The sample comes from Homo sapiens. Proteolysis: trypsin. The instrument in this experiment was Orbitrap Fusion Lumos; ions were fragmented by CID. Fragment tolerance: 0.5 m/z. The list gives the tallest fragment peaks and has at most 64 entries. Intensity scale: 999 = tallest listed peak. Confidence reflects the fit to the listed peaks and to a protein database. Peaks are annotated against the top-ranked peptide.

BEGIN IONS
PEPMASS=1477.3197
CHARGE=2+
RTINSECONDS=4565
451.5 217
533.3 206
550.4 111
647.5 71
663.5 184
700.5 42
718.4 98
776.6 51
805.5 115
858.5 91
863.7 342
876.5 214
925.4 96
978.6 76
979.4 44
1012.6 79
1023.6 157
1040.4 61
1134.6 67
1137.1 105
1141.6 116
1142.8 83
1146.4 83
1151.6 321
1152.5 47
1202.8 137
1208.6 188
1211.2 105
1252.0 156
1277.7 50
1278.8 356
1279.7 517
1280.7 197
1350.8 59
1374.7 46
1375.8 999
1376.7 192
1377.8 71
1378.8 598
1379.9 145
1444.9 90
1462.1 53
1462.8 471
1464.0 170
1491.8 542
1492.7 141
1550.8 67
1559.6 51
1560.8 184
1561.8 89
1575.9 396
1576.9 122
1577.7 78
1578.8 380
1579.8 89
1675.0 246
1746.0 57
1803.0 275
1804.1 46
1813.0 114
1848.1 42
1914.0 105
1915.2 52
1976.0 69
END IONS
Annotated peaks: 451.5 -> y1, 550.4 -> y2, 663.5 -> y3, 776.6 -> y4, 863.7 -> y5, 978.6 -> y6, 1141.6 -> y7, 1278.8 -> y8, 1375.8 -> y9, 1462.8 -> y10, 1575.9 -> y11, 1675.0 -> y12, 1746.0 -> y13, 1803.0 -> y14, 1211.2 -> y20²⁺, 533.3 -> b2, 647.5 -> b3, 718.4 -> b4, 805.5 -> b5, 876.5 -> b6, 1023.6 -> b7, 1151.6 -> b8, 1208.6 -> b9, 1279.7 -> b10, 1378.8 -> b11, 1491.8 -> b12, 1578.8 -> b13, 1813.0 -> b15, 1976.0 -> b16, 1444.9 -> y10-H2O, 1914.0 -> y15-NH3, 700.5 -> b4-H2O, 858.5 -> b6-H2O, 1134.6 -> b8-NH3, 1560.8 -> b13-H2O, 1350.8 -> a11, 1550.8 -> a13, 979.4 -> y6+i, 1142.8 -> y7+i, 1152.5 -> b8+i, 1280.7 -> b10+i, 1376.7 -> y9+i, 1379.9 -> b11+i, 1464.0 -> y10+i, 1492.7 -> b12+i, 1576.9 -> y11+i, 1579.8 -> b13+i, 1804.1 -> y14+i
Putative peptide: [+304.2071]-LDNASAFQGAVISPHYDSLLVK[+304.2071] [99%]
PTMs: a TMTpro tag on the N-terminus and a TMTpro tag on K22 | Elemental formula: C122[13C]14H215N29[15N]4O39 | Theoretical neutral mass: 2952.6206 Da | Precursor error: +1.4 ppm | Explained intensity: 88% | Bonds covered: 20 of 21 | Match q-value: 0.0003 | Protein: Pyruvate carboxylase, mitochondrial (PC, P11498) | Position in protein: 407-428 | Species: Homo sapiens | Observed mass: 2952.625 Da | Order not fixed by the main ion series: L1-D2